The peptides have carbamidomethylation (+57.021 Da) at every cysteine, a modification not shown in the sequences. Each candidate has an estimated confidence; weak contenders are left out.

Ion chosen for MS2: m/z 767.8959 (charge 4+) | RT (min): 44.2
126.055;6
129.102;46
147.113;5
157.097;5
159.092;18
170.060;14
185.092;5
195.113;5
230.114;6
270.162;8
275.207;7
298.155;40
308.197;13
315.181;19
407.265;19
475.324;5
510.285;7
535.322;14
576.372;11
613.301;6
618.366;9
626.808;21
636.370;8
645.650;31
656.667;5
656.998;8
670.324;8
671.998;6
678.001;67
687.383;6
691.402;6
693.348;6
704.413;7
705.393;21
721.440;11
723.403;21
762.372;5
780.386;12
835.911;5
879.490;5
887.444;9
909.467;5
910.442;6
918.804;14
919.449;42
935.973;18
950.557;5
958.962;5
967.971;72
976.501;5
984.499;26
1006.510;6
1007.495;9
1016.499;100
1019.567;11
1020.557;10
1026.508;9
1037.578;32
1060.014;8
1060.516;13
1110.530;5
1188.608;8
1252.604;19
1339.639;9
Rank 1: WKPPLVQTSPPPATTQSPESTM[Oxidation]DTSLKK (99%)
Monoisotopic mass: 3067.5536 Da
Bond coverage: 15 of 27
Stretches of unproven order: W1-K2, P3-V6, P12-Q16, P18-E19, S20-M22, S25-L26
Fragment assignments:
y_1-H2O+	129.102
y_1+	147.113
int. SP-CO	157.097
Imm-W	159.092
int. SP	185.092
int. PP	195.113
int. QT	230.114
y_2+	275.207
b_2-NH3+	298.155
int. PPL	308.197
b_2+	315.181
int. PPLV	407.265
y_4+	475.324
b_9-H2O++	510.285
int. PPLVQ	535.322
y_5+	576.372
y_17+++	613.301
y_11++	626.808
int. PPLVQT	636.370
y_18+++	645.650
y_12++	670.324
y_19+++	678.001
y_6+	691.402
b_6-NH3+	704.413
b_6+	721.440
y_17-CH4SO++	887.444
y_17-H2O++	910.442
y_26+++	918.804
y_17++	919.449
y_18-CH4SO++	935.973
y_18-H2O++	958.962
y_18++	967.971
y_19-CH4SO++	984.499
y_19-H2O++	1007.495
y_19++	1016.499
b_9-H2O+	1019.567
b_9-NH3+	1020.557
y_9+	1026.508
b_9+	1037.578
y_20++	1060.014
y_20++ 13C	1060.516
y_21++	1110.530
y_11-CH4SO+	1188.608
y_11+	1252.604
y_12+	1339.639

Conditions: The sample was sourced from Homo sapiens. Peptides were produced with trypsin as the protease. Fragmented using HCD.